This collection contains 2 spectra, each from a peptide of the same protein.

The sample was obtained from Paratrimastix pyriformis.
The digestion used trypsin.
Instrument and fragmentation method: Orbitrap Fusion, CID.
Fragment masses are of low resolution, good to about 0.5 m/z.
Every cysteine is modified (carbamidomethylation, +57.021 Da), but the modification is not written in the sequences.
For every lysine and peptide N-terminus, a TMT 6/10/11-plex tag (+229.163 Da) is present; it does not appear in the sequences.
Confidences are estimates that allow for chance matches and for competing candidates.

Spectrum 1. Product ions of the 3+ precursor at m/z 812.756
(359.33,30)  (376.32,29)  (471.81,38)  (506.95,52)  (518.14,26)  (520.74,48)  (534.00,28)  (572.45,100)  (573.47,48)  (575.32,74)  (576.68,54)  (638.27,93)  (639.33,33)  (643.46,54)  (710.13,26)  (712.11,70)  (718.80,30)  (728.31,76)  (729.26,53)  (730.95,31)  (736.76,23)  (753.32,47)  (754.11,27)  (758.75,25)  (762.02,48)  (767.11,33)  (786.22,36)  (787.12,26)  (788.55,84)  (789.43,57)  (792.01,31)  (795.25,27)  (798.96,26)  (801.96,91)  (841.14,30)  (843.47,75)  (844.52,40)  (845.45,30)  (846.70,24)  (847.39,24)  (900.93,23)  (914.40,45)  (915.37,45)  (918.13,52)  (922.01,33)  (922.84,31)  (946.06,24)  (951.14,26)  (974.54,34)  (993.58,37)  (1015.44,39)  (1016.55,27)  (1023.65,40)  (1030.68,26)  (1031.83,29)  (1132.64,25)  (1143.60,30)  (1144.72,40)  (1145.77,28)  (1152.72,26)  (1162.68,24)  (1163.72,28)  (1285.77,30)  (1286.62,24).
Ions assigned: 518.14 = y4; 728.31 = y6; 843.47 = y7; 914.40 = y8; 1015.44 = y9; 1030.68 = y19^2; 575.32 = b3; 1143.60 = b9; 762.02 = b12^2; 788.55 = b13-H2O^2; 951.14 = b16-H2O^2; 844.52 = y7 13C; 1016.55 = y9 13C
Candidates, best first:
- M[Oxidation]VVPDVSGIMFTADPLTQNR (99%)

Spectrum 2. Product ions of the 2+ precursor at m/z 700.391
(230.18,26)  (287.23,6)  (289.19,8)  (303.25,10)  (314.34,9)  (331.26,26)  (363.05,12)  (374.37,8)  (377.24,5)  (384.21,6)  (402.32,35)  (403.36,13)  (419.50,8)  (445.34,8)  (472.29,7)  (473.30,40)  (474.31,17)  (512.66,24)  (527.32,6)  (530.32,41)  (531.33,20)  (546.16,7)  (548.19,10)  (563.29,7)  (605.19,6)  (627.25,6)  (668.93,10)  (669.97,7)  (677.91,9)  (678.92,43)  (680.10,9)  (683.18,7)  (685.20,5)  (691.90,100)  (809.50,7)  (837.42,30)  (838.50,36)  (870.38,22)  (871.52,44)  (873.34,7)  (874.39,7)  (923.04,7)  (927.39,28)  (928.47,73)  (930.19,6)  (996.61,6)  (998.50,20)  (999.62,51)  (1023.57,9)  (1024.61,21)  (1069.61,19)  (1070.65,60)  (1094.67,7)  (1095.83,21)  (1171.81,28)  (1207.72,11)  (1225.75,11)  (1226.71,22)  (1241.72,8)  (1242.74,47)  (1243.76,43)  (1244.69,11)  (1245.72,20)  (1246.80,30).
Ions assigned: 377.24 = y3; 563.29 = y4; 870.38 = y7; 927.39 = y8; 998.50 = y9; 1069.61 = y10; 331.26 = b1; 402.32 = b2; 473.30 = b3; 530.32 = b4; 627.25 = b5; 837.42 = b7; 1023.57 = b8; 1094.67 = b9; 1225.75 = b10; 289.19 = y2-NH3; 546.16 = y4-NH3; 384.21 = b2-H2O; 1207.72 = b10-H2O; 303.25 = a1; 374.37 = a2; 445.34 = a3; 809.50 = a7; 403.36 = b2 13C; 474.31 = b3 13C
Candidates, best first:
- TAAGPPLWAMR (99%)

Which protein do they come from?
Phosphoenolpyruvate synthase (PAPYR_1266, A0ABQ8UWG6).